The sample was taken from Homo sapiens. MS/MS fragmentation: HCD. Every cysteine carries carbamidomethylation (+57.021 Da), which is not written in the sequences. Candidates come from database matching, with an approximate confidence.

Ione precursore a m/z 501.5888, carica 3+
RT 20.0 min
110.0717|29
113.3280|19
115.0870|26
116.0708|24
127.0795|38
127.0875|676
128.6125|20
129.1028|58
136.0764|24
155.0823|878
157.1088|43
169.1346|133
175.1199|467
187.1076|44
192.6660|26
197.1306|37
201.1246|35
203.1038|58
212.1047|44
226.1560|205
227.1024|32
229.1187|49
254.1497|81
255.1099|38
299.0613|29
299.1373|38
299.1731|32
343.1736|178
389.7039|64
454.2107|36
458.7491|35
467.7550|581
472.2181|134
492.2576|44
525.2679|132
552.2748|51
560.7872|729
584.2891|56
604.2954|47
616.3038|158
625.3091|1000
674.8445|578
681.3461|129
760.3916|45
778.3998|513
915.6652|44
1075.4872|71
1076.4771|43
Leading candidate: GPVEADRPPANSHR
Estimated confidence: high, 99%
Mods: none
Molecular formula: C62H99N23O21
Calculated monoisotopic mass: 1501.7386 Da
From protein: Zinc finger protein 843 (ZNF843, Q8N446)
Location: 127-140
Taxon: Homo sapiens
Measured neutral mass: 1501.745 Da
Residues the ladder does not order: G1-P2, A10-H13
Annotation: 625.3091 y11++, 155.0823 b2, 560.7872 y10++, 127.0875 a2, 467.7550 y8++, 674.8445 y12++, 778.3998 y7, 175.1199 y1, 226.1560 a3, 343.1736 int ADR, 616.3038 y11-H2O++, 472.2181 int EADR, 169.1346 int PV-CO, 525.2679 y9++, 681.3461 y6, 254.1497 b3, 389.7039 y7++, 584.2891 y5, 552.2748 y10-NH3++, 229.1187 int VE, 760.3916 y7-H2O, 157.1088 y1-H2O, 197.1306 int PV, 201.1246 int VE-CO, 458.7491 y8-H2O++, 110.0717 immonium H